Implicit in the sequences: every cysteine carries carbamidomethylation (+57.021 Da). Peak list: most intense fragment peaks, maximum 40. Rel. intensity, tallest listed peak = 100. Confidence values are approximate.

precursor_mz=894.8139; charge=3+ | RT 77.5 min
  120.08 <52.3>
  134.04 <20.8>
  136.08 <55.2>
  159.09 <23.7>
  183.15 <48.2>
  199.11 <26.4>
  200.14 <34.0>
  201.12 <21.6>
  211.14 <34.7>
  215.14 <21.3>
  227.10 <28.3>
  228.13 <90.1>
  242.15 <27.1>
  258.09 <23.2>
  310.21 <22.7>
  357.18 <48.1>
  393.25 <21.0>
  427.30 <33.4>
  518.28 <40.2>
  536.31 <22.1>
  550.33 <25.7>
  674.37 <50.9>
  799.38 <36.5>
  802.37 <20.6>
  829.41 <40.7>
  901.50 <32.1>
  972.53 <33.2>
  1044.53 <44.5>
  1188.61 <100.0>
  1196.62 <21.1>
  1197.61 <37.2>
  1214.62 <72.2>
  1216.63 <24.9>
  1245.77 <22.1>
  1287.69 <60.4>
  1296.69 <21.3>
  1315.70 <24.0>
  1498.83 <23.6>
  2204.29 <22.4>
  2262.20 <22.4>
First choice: NLSDVLFGIPEPIVSEANLGVIEEK
Estimated confidence: strong
PTMs: none; Precursor mass error: +1.3 ppm; Backbone bonds with an ion: 7 of 24; Neutral mass: 2681.420 Da; Cleavage: one end was not made by the enzyme; Order not shown by the fragments: N1-L2, S3-I13, S15-E16, N18-L19, G20-V21, I22-K25
Matched peaks: 120.08 [F immonium], 200.14 [a2], 228.13 [b2], 310.21 [int. PIV], 518.28 [y4], 536.31 [int. PEPIV], 674.37 [y6], 829.41 [b8-NH3], 901.50 [y8], 972.53 [y9], 1188.61 [y11], 1287.69 [y12]

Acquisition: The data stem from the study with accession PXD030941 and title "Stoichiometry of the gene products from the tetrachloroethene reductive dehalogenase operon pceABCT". Digest: trypsin. Spectra were acquired on Orbitrap Exploris 480.